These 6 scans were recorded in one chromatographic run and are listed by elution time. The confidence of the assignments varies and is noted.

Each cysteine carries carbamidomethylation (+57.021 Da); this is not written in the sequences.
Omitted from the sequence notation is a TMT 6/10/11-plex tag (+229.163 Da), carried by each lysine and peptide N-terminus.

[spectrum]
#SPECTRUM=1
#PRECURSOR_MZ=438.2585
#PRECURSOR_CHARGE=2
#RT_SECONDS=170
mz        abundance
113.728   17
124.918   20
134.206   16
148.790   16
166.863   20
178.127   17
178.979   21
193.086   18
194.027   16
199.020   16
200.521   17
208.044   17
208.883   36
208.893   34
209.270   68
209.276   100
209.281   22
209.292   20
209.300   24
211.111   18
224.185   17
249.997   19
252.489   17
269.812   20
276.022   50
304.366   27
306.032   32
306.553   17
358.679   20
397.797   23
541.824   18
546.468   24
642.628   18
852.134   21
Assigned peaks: none
Sequences that fit: unidentified

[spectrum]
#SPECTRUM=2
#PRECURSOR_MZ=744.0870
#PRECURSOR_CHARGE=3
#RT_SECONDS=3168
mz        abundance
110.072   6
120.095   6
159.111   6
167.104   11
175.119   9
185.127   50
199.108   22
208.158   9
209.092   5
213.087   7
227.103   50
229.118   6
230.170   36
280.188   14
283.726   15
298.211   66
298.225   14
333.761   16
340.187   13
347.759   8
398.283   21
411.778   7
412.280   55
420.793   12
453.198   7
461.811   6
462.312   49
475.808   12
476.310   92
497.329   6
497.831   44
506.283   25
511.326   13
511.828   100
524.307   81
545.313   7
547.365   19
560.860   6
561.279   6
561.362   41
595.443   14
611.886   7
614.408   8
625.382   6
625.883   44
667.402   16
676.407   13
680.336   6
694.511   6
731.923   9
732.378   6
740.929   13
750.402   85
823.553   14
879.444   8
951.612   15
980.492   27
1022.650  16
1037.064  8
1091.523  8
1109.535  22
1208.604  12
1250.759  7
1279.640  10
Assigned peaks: none
Sequences that fit: no reliable match

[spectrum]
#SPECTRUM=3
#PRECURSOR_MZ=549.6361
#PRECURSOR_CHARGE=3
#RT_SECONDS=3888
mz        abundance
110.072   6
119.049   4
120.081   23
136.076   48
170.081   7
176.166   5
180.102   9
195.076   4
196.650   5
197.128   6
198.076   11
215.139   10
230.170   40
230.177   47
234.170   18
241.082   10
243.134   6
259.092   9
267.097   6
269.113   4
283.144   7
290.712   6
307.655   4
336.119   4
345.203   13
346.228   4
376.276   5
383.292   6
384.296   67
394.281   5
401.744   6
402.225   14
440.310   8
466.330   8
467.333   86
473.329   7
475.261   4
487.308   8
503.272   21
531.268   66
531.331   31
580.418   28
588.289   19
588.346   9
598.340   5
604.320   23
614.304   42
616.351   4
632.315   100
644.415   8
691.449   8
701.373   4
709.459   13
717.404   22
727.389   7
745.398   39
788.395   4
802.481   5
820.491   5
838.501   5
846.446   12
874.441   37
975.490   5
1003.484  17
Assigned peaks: 345.203 [b1], 402.225 [b2], 503.272 [a3], 531.268 [b3], 604.320 [a4], 614.304 [b4-H2O], 632.315 [b4], 717.404 [a5], 727.389 [b5-H2O], 745.398 [b5], 846.446 [a6], 874.441 [b6]
Sequences that fit:
  DGETIELRLVSW (0.40)
  anything else (0.60)

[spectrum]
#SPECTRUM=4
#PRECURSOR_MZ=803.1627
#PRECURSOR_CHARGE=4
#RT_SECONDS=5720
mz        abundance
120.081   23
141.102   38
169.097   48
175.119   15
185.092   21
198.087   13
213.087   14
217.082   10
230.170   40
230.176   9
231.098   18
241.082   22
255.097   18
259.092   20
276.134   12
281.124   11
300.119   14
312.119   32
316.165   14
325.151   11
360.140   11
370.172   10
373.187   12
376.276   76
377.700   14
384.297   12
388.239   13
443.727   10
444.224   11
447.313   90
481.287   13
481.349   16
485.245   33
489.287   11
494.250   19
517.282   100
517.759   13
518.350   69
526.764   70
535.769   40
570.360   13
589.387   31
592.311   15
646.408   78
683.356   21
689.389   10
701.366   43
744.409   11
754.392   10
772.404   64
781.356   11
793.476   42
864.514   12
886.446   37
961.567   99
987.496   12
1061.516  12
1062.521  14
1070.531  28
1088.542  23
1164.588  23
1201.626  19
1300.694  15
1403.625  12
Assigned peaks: none
Sequences that fit: no peptide assigned

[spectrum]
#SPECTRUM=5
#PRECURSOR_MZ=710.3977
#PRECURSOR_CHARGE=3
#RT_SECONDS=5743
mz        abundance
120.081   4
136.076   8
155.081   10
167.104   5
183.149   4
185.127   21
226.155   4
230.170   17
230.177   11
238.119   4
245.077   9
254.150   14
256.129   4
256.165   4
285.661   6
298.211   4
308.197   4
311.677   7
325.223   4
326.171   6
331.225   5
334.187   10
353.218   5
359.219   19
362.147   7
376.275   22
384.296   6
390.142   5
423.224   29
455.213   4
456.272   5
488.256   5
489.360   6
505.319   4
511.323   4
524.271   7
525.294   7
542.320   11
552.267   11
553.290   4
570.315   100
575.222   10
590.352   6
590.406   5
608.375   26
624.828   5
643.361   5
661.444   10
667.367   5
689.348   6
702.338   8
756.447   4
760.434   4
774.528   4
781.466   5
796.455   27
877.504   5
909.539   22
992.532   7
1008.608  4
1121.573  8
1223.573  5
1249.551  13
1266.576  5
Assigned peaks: none
Sequences that fit: unknown

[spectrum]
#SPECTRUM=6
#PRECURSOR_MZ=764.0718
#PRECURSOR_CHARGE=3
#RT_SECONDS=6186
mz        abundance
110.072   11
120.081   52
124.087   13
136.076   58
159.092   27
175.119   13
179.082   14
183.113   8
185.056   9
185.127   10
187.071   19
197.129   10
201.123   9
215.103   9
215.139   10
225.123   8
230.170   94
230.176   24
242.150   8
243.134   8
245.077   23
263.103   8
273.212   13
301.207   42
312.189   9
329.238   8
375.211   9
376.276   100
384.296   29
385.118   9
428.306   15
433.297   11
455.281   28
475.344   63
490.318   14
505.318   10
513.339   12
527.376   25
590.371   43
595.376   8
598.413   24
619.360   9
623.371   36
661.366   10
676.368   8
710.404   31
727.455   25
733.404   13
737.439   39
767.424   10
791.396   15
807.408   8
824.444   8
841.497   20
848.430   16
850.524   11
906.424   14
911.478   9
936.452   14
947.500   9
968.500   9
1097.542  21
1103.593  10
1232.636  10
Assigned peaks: none
Sequences that fit: none found

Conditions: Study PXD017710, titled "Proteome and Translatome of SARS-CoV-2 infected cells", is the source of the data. Source species: Homo sapiens. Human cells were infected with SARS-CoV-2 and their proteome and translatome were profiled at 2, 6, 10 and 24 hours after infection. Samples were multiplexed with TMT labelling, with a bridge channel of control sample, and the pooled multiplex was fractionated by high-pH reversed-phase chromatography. Methanol/chloroform precipitation, urea lysis, LysC/trypsin digestion, C18 SepPak desalting, TMT labelling, pooling, high-pH reversed-phase fractionation (8 fractions); Q Exactive HF. Digestion protease: trypsin. These are HCD spectra acquired on Q Exactive HF.